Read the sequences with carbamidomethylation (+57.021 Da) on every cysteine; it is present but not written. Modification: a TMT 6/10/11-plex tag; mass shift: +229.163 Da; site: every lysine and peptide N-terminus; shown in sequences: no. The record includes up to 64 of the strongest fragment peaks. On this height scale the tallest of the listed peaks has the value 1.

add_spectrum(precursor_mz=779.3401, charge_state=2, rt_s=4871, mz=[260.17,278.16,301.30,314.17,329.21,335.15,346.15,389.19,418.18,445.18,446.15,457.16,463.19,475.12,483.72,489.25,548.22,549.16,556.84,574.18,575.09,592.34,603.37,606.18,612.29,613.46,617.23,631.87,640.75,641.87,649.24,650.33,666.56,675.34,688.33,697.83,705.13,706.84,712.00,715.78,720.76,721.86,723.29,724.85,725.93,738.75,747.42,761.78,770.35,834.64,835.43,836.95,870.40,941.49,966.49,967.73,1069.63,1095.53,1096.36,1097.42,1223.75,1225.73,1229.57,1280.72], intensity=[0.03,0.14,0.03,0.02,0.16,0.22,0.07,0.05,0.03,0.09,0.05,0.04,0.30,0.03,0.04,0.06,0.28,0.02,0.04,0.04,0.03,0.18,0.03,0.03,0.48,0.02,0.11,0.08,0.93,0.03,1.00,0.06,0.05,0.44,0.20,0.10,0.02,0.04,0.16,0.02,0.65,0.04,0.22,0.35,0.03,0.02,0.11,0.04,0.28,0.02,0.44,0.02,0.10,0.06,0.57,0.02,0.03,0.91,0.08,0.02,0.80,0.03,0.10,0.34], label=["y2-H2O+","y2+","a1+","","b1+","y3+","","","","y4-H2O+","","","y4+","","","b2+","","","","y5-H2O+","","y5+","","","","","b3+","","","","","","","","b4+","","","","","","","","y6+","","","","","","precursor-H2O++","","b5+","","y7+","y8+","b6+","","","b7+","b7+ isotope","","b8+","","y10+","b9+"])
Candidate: VCQAM(ox)MEQGCV 99%
Elemental formula: C58[13C]4H105N16[15N]O21S4; Calculated mass: 1556.6658 Da; Precursor mass error: -0.1 ppm; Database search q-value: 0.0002; Taxon: Paratrimastix pyriformis; Residues whose order the peaks leave open: C10-V11

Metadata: Derived from Paratrimastix pyriformis. Sample details: material: cells; tmt channels: differential centrifugation subcellular fractions (LOPIT). The peptides result from digestion with trypsin. The peptide ions were fragmented by CID; the mass spectrometer was Orbitrap Fusion. Fragments were measured at unit resolution, so match them within 0.5 m/z.